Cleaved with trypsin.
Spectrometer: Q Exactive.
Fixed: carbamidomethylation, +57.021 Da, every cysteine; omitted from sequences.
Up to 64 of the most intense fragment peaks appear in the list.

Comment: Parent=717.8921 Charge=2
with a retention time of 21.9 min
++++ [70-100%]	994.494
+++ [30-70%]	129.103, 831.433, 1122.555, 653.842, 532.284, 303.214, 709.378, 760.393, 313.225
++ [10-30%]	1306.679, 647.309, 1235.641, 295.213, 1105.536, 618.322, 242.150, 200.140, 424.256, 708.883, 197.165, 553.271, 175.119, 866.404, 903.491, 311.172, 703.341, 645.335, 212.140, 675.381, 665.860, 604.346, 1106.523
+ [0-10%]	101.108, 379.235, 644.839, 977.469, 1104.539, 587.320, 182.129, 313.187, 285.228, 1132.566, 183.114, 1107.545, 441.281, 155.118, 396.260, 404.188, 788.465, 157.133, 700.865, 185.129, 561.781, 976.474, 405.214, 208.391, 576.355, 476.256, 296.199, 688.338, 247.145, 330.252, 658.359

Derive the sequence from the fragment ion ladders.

The precursor ion at m/z 717.8921 carries charge 2+, so its neutral mass is 1433.770 Da.

y ions in order from the C-terminus, measured from water plus a proton (19.018):
y2 303.214: +284.196 = a mass that would fit K + R
y4 532.284: +229.070 = a mass that would fit D + N
y5 647.309: +115.025 = D
y6 760.393: +113.084 = L/I
y7 831.433: +71.040 = A
y8 994.494: +163.061 = Y
y9 1122.555: +128.061 = Q
y10 1235.641: +113.086 = L/I
y11 1306.679: +71.038 = A
Final y -> MH+: 128.10 = K

The b series is read from the N-terminus and starts from a proton (1.007):
b2 200.140: +199.133 = a mass that would fit A + K
b3 313.225: +113.085 = L/I
b4 441.281: +128.056 = Q
b5 604.346: +163.065 = Y
b6 675.381: +71.035 = A
b7 788.465: +113.084 = L/I
b8 903.491: +115.026 = D
b10 1132.566: +229.075 = a mass that would fit D + N
Going from the last b ion to the whole peptide (MH+ minus water): 284.20 = a mass that would fit K + R

That gives KALQYALD<229.075><284.196>; these steps do not settle the rest. Mass does not tell L from I, so L stands for either.

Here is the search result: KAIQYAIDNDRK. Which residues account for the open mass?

- ND: calculated 229.070, observed 229.075
- RK: calculated 284.196, observed 284.196
Peptide mass: 1433.763 Da (calculated).

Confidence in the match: 99%
Peak identities: y2 = 303.214, y4 = 532.284, y5 = 647.309, y6 = 760.393, y7 = 831.433, y8 = 994.494, y9 = 1122.555, y9^2+ = 561.781, y10 = 1235.641, y10^2+ = 618.322, y11 = 1306.679, y11^2+ = 653.842, b2 = 200.140, b3 = 313.225, b4 = 441.281, b5 = 604.346, b6 = 675.381, b7 = 788.465, b8 = 903.491, b10 = 1132.566, b11^2+ = 644.839, y1-18 = 129.103, y8-18 = 976.474, y8-17 = 977.469, y9-18 = 1104.539, y9-17 = 1105.536, y9-17^2+ = 553.271, y11-17^2+ = 645.335, b2-18 = 182.129, b2-17 = 183.114, b3-18 = 295.213, b3-17 = 296.199, b4-17 = 424.256, b5-17 = 587.320, b6-17 = 658.359, a1 = 101.108, a3 = 285.228, a5 = 576.355, precursor-18^2+ = 708.883, precursor-17^2+ = 709.378, internal AI-28 = 157.133, internal AI = 185.129, internal IQ = 242.150, internal AIQ = 313.187, internal IQY = 405.214